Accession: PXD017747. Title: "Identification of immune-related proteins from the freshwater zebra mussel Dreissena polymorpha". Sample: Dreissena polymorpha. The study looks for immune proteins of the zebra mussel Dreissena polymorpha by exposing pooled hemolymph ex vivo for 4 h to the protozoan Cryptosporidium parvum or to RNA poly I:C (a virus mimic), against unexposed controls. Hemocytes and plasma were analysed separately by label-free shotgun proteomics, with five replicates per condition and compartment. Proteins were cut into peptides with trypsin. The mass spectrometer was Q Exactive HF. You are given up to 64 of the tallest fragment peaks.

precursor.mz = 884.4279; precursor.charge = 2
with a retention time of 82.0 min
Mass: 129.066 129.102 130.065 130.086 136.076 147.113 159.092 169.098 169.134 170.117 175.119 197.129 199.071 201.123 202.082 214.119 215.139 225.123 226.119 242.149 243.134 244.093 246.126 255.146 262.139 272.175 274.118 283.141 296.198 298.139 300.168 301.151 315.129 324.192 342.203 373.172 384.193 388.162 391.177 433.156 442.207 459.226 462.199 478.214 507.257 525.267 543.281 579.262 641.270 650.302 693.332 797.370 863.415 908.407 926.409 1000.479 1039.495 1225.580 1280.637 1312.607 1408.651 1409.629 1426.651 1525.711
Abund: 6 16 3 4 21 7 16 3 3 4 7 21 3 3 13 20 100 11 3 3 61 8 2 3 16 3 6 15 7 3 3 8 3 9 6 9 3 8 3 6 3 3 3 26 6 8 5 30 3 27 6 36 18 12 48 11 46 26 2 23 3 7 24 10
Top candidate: EIVNSWIEFATSEDK
Confidence in the match: 0.99
PTMs: none; Molecular formula: C79H118N18O28; Calculated monoisotopic mass: 1766.8363 Da; Intensity explained: 80%; Cleavages seen: 12 of 14; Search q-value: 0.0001; Species: Dreissena polymorpha; Neutral mass: 1766.841 Da; Order taken from the database: E1-I2, S12-E13
Fragment matches:
ion	m/z
a2	215.139
b2	243.134
y8	926.409
y9	1039.495
y7	797.370
y5	579.262
y6	650.302
y10	1225.580
y4	478.214
y12	1426.651
y11	1312.607
internal-VN	214.119
y2	262.139
imm(W)	159.092
y1-H2O	129.102
internal-VNS-H2O	283.141
internal-NS	202.082
y8-H2O	908.407
b2-H2O	225.123
y13	1525.711
b3-H2O	324.192
y3-H2O	373.172
internal-VNS	301.151
b5-H2O	525.267
internal-NSW	388.162
y1	147.113
y12-NH3	1409.629
b3	342.203
internal-SW	274.118
internal-TSED	433.156
b5	543.281
y1-NH3	130.086
y12-H2O	1408.651
internal-SW-CO	246.126